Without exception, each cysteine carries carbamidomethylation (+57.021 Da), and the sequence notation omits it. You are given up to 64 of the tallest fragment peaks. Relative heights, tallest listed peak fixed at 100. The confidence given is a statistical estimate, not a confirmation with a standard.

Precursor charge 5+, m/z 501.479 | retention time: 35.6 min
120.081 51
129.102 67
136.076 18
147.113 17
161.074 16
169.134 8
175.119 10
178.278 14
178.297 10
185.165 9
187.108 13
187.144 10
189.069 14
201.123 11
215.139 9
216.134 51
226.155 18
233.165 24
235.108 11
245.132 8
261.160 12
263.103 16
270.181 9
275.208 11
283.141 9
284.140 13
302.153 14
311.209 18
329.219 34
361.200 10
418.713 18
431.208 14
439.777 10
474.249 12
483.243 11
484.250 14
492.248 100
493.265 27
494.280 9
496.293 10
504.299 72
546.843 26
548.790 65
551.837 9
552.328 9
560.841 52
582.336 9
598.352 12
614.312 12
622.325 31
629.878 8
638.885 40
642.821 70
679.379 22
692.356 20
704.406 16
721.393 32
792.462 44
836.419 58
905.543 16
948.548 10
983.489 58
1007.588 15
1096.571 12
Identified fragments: 147.113 -> y1 +K, 275.208 -> y2 +K, 622.325 -> y5 +ESM, 721.393 -> y6 +V, 361.200 -> y6++, 836.419 -> y7 +D, 418.713 -> y7++, 983.489 -> y8 +F, 492.248 -> y8++, 1096.571 -> y9 +I, 548.790 -> y9++, 614.312 -> y10++ +M, 642.821 -> y11++ +G, 692.356 -> y12++ +V, 216.134 -> b2 +SK, 329.219 -> b3 +L, 439.777 -> b8++, 1007.588 -> b9 +E, 504.299 -> b9++, 560.841 -> b10++ +L, 638.885 -> b12++ +VG, 704.406 -> b13++ +M, 129.102 -> y1-H2O, 483.243 -> y8-H2O++, 311.209 -> b3-H2O, 551.837 -> b10-H2O++, 552.328 -> b10-NH3++, 629.878 -> b12-H2O++, 161.074 -> internal GM-CO, 189.069 -> internal GM, 226.155 -> internal PK, 233.165 -> internal IF-CO, 235.108 -> internal FD-CO, 245.132 -> internal MI, 261.160 -> internal IF, 263.103 -> internal FD, 270.181 -> internal LVG, 302.153 -> internal GMI, 679.379 -> internal PKPVQE, 120.081 -> immonium F
Likeliest peptide: SKLPKPVQELVGMIFDVESMKK, probability 0.99
Elemental formula: C113H191N27O32S2
Matched intensity: 77%
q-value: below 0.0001
Protein's organism: Mus musculus

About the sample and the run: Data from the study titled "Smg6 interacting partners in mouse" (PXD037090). Derived from Mus musculus. Proteolysis was carried out with trypsin. How were the spectra acquired? On LTQ Orbitrap Elite, using HCD.